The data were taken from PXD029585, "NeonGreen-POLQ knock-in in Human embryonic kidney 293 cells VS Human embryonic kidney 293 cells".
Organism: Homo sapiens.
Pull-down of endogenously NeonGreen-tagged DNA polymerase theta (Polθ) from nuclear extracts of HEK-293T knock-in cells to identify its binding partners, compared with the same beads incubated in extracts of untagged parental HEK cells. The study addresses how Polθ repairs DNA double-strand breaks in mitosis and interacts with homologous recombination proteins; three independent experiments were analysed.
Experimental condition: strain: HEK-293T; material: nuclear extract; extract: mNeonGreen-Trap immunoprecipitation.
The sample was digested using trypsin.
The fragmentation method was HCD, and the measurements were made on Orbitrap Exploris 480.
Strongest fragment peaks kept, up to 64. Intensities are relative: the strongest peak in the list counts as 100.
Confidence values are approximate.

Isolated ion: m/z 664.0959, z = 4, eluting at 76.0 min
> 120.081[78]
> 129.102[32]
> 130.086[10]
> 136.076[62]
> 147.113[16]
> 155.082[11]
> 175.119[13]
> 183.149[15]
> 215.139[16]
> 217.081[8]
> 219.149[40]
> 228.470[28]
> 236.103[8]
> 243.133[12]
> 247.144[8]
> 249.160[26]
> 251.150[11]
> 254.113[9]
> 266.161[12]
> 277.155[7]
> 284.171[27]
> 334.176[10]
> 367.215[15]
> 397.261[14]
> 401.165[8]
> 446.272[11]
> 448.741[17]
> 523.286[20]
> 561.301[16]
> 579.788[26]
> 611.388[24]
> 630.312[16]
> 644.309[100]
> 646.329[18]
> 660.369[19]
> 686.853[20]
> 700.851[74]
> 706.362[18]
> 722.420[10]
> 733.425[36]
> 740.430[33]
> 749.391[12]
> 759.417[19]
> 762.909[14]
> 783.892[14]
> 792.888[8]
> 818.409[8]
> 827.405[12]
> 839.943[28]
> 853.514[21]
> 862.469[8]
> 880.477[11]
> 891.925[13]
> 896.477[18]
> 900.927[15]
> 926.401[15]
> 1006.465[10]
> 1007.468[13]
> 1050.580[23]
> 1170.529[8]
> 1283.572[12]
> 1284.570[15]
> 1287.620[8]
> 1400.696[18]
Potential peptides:
1. NRFVELHFDELPSSELETILHK: 99%
Modifications: none
Chemical formula: C120H185N31O37
Precursor error: -0.1 ppm
Share of listed intensity explained: 57%
Bond coverage: 12 of 21
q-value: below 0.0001
Measured neutral mass: 2652.354 Da
Order not fixed by the main ion series: N1-E5, F8-D9, P12-S13, S14-E15, T18-L20
Labelled peaks: y1 +K 147.113 | y2 +H 284.171 | y5 +TIL 611.388 | y6 +E 740.430 | y7 +L 853.514 | b5 646.329 | b6 +L 759.417 | b7 +H 896.477 | b7²⁺ 448.741 | b9²⁺ +FD 579.788 | b10 +E 1287.620 | b10²⁺ 644.309 | b11 +L 1400.696 | b11²⁺ 700.851 | b13²⁺ +PS 792.888 | b15²⁺ +SE 900.927 | y1-H2O 129.102 | y1-NH3 130.086 | y2-H2O 266.161 | y6-H2O 722.420 | b13-H2O²⁺ 783.892 | b14-H2O²⁺ 827.405 | b15-H2O²⁺ 891.925 | internal-TI 215.139 | internal-SE 217.081 | internal-FV-CO 219.149 | internal-EL 243.133 | internal-FV 247.144 | internal-LH 251.150 | internal-PSSE 401.165 | imm. F 120.081